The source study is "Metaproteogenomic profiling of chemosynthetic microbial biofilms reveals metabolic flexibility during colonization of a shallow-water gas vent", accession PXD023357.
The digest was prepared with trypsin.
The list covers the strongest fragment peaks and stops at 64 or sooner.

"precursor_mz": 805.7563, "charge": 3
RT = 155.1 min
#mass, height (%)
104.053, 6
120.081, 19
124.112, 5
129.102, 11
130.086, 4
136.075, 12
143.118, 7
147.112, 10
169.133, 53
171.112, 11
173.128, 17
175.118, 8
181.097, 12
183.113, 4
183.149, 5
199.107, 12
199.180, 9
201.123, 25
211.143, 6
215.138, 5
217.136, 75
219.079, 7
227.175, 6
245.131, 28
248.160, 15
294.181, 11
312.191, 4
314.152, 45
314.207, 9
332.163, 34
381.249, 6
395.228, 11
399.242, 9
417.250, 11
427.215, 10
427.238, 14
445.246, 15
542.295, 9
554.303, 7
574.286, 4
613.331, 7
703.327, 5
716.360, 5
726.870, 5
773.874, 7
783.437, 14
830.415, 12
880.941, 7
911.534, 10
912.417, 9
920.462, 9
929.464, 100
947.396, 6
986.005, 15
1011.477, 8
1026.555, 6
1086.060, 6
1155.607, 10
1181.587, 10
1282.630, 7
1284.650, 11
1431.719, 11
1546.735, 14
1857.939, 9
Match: not identified
Observed mass: 2414.247 Da